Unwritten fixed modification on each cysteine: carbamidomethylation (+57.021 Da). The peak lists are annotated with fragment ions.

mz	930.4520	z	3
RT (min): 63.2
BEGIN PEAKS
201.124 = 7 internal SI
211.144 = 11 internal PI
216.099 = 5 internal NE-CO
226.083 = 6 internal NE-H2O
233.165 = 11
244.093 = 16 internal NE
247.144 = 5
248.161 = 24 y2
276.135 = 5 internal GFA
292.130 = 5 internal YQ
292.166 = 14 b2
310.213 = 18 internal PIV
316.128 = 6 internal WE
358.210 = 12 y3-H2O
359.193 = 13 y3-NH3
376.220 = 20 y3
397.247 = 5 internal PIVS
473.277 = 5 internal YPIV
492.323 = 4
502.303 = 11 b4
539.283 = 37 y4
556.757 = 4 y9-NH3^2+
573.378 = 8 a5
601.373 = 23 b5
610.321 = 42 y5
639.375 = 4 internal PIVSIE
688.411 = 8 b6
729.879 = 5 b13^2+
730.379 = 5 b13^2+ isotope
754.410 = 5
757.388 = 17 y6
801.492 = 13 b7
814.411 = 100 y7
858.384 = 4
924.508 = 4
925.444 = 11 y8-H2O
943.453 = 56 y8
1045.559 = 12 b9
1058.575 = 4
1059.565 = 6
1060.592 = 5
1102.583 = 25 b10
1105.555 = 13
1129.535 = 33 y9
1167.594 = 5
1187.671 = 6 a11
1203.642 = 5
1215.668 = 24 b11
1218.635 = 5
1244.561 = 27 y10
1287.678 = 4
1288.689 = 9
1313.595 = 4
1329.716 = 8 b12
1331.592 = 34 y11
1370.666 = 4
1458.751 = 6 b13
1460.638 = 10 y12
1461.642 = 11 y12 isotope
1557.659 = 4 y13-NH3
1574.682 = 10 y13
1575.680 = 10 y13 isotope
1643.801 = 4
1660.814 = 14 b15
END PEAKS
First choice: KYPIVSIEDGLNESDWEGFAYQTK
Conf.: 99%
Precursor mass error: +3.9 ppm
Backbone bonds with an ion: 19 of 23

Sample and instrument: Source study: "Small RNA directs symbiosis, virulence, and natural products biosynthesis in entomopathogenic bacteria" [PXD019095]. organism=Photorhabdus laumondii. Digestion of the proteins employed trypsin. Instrument used: Q Exactive.